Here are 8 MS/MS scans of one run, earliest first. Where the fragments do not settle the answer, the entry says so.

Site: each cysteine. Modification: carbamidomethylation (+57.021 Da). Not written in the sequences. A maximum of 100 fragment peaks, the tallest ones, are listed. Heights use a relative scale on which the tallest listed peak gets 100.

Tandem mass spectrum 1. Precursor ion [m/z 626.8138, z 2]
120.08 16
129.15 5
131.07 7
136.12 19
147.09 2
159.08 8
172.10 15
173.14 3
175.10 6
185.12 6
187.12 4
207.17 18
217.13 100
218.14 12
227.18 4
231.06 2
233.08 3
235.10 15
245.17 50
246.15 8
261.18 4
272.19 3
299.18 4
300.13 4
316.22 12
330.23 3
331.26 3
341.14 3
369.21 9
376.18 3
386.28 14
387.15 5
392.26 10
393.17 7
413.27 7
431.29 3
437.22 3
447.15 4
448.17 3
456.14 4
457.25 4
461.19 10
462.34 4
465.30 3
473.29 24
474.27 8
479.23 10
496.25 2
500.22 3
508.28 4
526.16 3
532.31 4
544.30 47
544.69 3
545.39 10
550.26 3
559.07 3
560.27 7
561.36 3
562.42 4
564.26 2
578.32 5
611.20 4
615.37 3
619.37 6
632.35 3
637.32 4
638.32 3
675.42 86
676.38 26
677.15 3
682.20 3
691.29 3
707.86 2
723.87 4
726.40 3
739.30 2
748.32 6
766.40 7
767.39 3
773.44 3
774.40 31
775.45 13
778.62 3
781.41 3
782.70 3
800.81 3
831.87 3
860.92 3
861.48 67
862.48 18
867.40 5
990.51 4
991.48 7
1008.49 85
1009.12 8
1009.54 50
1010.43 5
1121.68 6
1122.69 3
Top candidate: MIFSVMASPNR
Estimated confidence: high
Not ruled out: none in contention
Modifications: none
Chemical formula: C54H89N15O15S2
Precursor neutral mass: 1251.613 Da
Order taken from the database: P9-N10
Ion assignments: [(175.10, "y1"), (386.28, "y3"), (473.29, "y4"), (544.30, "y5"), (675.42, "y6"), (774.40, "y7"), (861.48, "y8"), (1008.49, "y9"), (1121.68, "y10"), (245.17, "b2"), (392.26, "b3"), (479.23, "b4"), (578.32, "b5"), (867.40, "b8"), (272.19, "y2-17"), (369.21, "y3-17"), (990.51, "y9-18"), (991.48, "y9-17"), (227.18, "b2-18"), (461.19, "b4-18"), (560.27, "b5-18"), (691.29, "b6-18"), (217.13, "a2"), (120.08, "F immonium"), (387.15, "y3 isotope"), (462.34, "b4-18 isotope"), (474.27, "y4 isotope"), (676.38, "y6 isotope"), (775.45, "y7 isotope"), (862.48, "y8 isotope"), (1122.69, "y10 isotope")]

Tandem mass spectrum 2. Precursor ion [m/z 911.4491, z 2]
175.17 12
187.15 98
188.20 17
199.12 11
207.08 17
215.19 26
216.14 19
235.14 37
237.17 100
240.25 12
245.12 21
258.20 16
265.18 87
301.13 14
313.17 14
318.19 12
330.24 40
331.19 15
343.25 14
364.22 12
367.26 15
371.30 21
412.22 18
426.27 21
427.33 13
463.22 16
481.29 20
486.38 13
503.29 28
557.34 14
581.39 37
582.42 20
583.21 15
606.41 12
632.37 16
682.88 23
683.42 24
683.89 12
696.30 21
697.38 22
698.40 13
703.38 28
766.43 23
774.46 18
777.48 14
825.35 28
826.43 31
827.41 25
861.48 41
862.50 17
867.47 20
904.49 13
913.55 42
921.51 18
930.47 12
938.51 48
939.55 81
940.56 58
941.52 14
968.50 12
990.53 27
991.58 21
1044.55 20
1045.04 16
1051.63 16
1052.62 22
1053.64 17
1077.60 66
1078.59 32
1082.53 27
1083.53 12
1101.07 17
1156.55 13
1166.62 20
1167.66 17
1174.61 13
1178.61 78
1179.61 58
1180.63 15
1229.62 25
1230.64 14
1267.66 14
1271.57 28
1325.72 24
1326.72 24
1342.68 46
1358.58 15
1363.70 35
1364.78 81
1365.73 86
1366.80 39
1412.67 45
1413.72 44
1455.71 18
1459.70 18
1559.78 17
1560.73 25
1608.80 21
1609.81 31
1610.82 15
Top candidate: TIDEPTNIIEDSGVYR
Estimated confidence: fairly high
Not ruled out: none in contention
Modifications: none
Chemical formula: C78H124N20O30
Precursor neutral mass: 1820.884 Da
Order taken from the database: T1-I2, P5-N7, S12-Y15
Ion assignments: [(175.17, "y1"), (581.39, "y5"), (696.30, "y6"), (825.35, "y7"), (938.51, "y8"), (1051.63, "y9"), (1363.70, "y12"), (215.19, "b2"), (330.24, "b3"), (921.51, "y8-17"), (867.47, "b8-17"), (187.15, "a2")]

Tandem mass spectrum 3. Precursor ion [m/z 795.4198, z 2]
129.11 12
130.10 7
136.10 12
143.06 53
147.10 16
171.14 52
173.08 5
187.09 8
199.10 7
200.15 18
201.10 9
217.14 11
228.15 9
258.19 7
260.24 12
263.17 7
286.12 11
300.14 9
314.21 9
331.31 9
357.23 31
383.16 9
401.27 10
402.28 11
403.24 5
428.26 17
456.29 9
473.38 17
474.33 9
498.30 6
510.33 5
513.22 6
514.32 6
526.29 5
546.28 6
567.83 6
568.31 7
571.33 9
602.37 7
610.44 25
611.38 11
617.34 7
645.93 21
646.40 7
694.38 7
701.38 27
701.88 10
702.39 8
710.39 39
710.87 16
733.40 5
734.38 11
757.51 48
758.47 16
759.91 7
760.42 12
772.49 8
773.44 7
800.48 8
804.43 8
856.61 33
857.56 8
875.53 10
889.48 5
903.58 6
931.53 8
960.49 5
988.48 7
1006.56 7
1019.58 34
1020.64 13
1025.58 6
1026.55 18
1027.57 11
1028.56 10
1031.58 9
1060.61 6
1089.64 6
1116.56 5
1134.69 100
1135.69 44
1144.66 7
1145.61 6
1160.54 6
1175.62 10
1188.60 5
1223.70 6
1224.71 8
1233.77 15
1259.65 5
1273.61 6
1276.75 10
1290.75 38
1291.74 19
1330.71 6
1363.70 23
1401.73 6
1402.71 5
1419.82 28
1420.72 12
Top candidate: AVEGVDYVFHAAALK
Estimated confidence: high
Not ruled out: none in contention
Modifications: none
Chemical formula: C74H112N18O21
Precursor neutral mass: 1588.825 Da
Order taken from the database: none
Ion assignments: [(147.10, "y1"), (260.24, "y2"), (331.31, "y3"), (402.28, "y4"), (473.38, "y5"), (610.44, "y6"), (757.51, "y7"), (856.61, "y8"), (1019.58, "y9"), (510.33, "y9^2"), (1134.69, "y10"), (567.83, "y10^2"), (1233.77, "y11"), (617.34, "y11^2"), (1290.75, "y12"), (645.93, "y12^2"), (1419.82, "y13"), (710.39, "y13^2"), (759.91, "y14^2"), (171.14, "b2"), (300.14, "b3"), (357.23, "b4"), (456.29, "b5"), (571.33, "b6"), (734.38, "b7"), (1188.60, "b11"), (1259.65, "b12"), (1330.71, "b13"), (129.11, "y1-18"), (314.21, "y3-17"), (1116.56, "y10-18"), (1401.73, "y13-18"), (143.06, "a2"), (428.26, "a5"), (1089.64, "a10"), (136.10, "Y immonium"), (611.38, "y6 isotope"), (758.47, "y7 isotope"), (857.56, "y8 isotope"), (1020.64, "y9 isotope"), (1135.69, "y10 isotope"), (1291.74, "y12 isotope"), (1420.72, "y13 isotope")]

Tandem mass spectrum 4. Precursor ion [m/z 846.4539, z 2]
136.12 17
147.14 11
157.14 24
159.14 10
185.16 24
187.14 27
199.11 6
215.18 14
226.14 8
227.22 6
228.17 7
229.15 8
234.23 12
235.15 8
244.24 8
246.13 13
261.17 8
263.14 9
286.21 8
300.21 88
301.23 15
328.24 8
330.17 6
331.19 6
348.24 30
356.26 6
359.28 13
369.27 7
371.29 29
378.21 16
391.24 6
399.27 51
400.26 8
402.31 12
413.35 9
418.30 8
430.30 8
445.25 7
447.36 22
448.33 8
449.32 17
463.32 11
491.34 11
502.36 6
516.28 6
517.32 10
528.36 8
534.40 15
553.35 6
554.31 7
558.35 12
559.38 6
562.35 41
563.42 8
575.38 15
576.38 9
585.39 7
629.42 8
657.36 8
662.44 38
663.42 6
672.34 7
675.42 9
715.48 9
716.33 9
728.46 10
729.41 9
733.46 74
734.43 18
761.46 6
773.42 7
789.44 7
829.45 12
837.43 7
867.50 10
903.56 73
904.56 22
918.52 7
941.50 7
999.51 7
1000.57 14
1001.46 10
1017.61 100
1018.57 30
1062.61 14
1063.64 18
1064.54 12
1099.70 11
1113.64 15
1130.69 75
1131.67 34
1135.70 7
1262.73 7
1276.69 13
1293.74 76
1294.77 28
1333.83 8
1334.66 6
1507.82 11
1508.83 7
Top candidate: AIDVYLNGIASQVNSK
Estimated confidence: high
Not ruled out: none in contention
Modifications: none
Chemical formula: C74H122N20O25
Precursor neutral mass: 1690.893 Da
Order taken from the database: A1-I2, G8-I9
Ion assignments: [(147.14, "y1"), (234.23, "y2"), (348.24, "y3"), (447.36, "y4"), (575.38, "y5"), (662.44, "y6"), (733.46, "y7"), (903.56, "y9"), (1017.61, "y10"), (1130.69, "y11"), (1293.74, "y12"), (1507.82, "y14"), (185.16, "b2"), (300.21, "b3"), (399.27, "b4"), (562.35, "b5"), (675.42, "b6"), (789.44, "b7"), (330.17, "y3-18"), (331.19, "y3-17"), (430.30, "y4-17"), (558.35, "y5-17"), (715.48, "y7-18"), (999.51, "y10-18"), (1000.57, "y10-17"), (1113.64, "y11-17"), (1276.69, "y12-17"), (657.36, "b6-18"), (829.45, "b8-17"), (941.50, "b9-18"), (1099.70, "b11-18"), (157.14, "a2"), (371.29, "a4"), (534.40, "a5"), (761.46, "a7"), (837.43, "prec-18^2"), (136.12, "Y immonium"), (400.26, "b4 isotope"), (448.33, "y4 isotope"), (563.42, "b5 isotope"), (663.42, "y6 isotope"), (734.43, "y7 isotope"), (904.56, "y9 isotope"), (1001.46, "y10-17 isotope"), (1018.57, "y10 isotope"), (1131.67, "y11 isotope"), (1294.77, "y12 isotope"), (1508.83, "y14 isotope")]

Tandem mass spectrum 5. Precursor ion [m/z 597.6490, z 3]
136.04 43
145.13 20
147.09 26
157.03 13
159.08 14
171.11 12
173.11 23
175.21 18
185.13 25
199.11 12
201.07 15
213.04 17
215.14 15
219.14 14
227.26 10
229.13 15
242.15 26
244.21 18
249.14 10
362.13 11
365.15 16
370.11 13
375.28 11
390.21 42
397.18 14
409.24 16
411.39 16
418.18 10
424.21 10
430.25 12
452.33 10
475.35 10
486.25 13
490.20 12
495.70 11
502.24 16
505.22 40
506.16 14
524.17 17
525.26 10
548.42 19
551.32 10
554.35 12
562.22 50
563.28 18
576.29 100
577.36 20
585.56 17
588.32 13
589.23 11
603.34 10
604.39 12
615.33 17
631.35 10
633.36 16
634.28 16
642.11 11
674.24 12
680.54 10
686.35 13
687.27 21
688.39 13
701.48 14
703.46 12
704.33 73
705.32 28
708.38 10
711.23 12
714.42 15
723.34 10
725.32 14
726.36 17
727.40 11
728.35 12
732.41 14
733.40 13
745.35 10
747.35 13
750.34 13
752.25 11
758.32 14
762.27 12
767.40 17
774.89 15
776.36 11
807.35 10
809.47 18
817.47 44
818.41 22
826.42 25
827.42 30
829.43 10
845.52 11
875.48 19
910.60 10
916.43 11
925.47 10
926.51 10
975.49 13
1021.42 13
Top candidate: TAVDVFIEVLQADGGTR
Estimated confidence: high
Not ruled out: none in contention
Modifications: none
Chemical formula: C78H127N21O27
Precursor neutral mass: 1789.925 Da
Order taken from the database: V3-V5, I7-E8, G14-T16
Ion assignments: [(175.21, "y1"), (390.21, "y4"), (505.22, "y5"), (576.29, "y6"), (704.33, "y7"), (817.47, "y8"), (409.24, "y8^2"), (916.43, "y9"), (845.52, "y16^2"), (173.11, "b2"), (486.25, "b5"), (633.36, "b6"), (875.48, "b8"), (701.48, "b13^2"), (686.35, "y7-18"), (615.33, "b6-18"), (145.13, "a2"), (244.21, "a3"), (506.16, "y5 isotope"), (577.36, "y6 isotope"), (705.32, "y7 isotope"), (818.41, "y8 isotope")]

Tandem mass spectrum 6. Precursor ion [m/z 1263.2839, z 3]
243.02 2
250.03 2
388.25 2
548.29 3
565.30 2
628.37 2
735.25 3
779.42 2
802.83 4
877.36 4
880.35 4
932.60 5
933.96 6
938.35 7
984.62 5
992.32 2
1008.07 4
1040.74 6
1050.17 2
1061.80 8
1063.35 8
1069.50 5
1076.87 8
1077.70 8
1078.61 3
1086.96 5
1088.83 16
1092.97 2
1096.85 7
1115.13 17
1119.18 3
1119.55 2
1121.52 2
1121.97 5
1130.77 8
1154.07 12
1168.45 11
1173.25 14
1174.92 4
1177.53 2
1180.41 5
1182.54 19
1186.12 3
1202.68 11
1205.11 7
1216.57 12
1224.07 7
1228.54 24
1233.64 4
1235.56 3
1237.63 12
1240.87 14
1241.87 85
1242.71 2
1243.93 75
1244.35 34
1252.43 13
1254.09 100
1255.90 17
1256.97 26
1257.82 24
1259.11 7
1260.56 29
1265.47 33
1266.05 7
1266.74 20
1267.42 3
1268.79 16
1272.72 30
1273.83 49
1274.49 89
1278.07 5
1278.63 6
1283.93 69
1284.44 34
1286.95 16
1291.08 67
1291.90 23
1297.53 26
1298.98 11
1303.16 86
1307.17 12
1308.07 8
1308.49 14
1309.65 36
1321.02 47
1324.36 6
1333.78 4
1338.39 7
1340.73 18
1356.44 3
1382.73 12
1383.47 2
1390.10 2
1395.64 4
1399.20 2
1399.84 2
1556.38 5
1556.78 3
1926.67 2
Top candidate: NYSEAINSLNQAIELNPENSTALHLLGTMMNEQK
Estimated confidence: low
Not ruled out: none in contention
Precursor neutral mass: 3786.830 Da
Ion assignments: [(938.35, "y8"), (1241.87, "y22^2"), (565.30, "b5"), (1243.93, "b23^2"), (1268.79, "y23-18^2"), (548.29, "b5-17"), (1216.57, "b11-18"), (250.03, "a2")]

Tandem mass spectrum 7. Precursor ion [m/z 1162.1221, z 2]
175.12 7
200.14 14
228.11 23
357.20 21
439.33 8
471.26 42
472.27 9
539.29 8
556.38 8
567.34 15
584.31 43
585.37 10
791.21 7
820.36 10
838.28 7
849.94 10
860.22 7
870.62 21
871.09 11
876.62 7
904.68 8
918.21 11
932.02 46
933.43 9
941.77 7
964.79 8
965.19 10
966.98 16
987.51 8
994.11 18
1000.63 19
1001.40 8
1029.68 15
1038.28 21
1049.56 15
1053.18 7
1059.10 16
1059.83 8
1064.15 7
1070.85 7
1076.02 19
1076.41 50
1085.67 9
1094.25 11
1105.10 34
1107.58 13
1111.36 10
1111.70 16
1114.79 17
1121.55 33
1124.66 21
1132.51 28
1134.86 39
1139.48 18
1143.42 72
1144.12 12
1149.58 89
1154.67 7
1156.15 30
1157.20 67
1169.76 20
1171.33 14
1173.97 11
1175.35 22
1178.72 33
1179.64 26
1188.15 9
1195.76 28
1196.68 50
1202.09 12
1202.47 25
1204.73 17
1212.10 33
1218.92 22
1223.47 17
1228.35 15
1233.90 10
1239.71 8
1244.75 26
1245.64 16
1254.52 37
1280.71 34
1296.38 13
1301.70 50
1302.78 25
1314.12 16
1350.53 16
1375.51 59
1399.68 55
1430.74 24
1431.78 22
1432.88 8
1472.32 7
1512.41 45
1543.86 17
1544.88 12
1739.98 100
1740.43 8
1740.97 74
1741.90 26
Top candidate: NLENIPVIEGPTINSLIEAMR
Estimated confidence: high
Not ruled out: none in contention
Modifications: none
Chemical formula: C101H171N27O33S
Precursor neutral mass: 2322.230 Da
Order taken from the database: P6-V7, P11-I13, N14-M20
Ion assignments: [(175.12, "y1"), (933.43, "y8"), (1244.75, "y11"), (1301.70, "y12"), (1430.74, "y13"), (1543.86, "y14"), (1739.98, "y16"), (870.62, "y16^2"), (1105.10, "y20^2"), (228.11, "b2"), (357.20, "b3"), (471.26, "b4"), (584.31, "b5"), (567.34, "b5-17"), (876.62, "b8-17"), (200.14, "a2"), (556.38, "a5"), (472.27, "b4 isotope"), (585.37, "b5 isotope"), (1245.64, "y11 isotope"), (1302.78, "y12 isotope"), (1431.78, "y13 isotope"), (1544.88, "y14 isotope")]

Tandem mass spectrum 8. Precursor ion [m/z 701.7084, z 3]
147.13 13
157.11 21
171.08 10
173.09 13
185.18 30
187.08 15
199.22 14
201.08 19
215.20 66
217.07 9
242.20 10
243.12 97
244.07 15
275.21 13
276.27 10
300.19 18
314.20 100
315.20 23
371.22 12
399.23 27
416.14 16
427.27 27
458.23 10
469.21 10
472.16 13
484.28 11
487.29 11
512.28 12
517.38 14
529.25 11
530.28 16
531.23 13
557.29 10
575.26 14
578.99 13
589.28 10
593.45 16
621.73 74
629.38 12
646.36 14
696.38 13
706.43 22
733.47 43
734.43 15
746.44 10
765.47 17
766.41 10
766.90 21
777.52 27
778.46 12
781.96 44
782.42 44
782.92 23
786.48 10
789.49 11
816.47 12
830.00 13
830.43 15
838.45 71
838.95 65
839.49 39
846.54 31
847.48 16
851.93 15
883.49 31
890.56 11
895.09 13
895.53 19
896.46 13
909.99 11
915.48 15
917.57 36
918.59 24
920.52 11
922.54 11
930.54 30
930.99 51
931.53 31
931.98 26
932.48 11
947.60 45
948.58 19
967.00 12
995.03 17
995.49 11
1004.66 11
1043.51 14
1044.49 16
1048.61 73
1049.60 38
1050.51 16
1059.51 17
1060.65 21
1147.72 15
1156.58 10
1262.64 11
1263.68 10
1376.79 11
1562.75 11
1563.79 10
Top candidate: KFPDSPNEQLGLAIEAVFK
Estimated confidence: fairly high
Not ruled out: IEAILGENDVMAISEELKK selected as M+1 [very low]
Different peptides fit this precursor.
Modifications: none
Chemical formula: C97H151N23O29
Precursor neutral mass: 2102.103 Da
Order taken from the database: K1-P3, D4-S5, P6-N7, E15-F18
Ion assignments (top candidate): [(147.13, "y1"), (593.45, "y5"), (706.43, "y6"), (777.52, "y7"), (890.56, "y8"), (947.60, "y9"), (1060.65, "y10"), (187.08, "b3^2"), (575.26, "b5"), (786.48, "b7"), (915.48, "b8"), (458.23, "b8^2"), (1043.51, "b9"), (1156.58, "b10"), (578.99, "b10^2"), (557.29, "b5-18"), (778.46, "y7 isotope"), (948.58, "y9 isotope")]

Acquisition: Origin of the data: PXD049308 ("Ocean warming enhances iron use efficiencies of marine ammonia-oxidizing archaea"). Sample: Nitrosopumilus maritimus SCM1. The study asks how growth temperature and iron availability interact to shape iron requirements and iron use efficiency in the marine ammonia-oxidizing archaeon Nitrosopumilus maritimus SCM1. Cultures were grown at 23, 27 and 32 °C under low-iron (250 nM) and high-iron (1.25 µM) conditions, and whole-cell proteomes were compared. Digested with trypsin. The instrument used was Orbitrap Fusion. Fragment masses are of low resolution, good to about 0.5 m/z.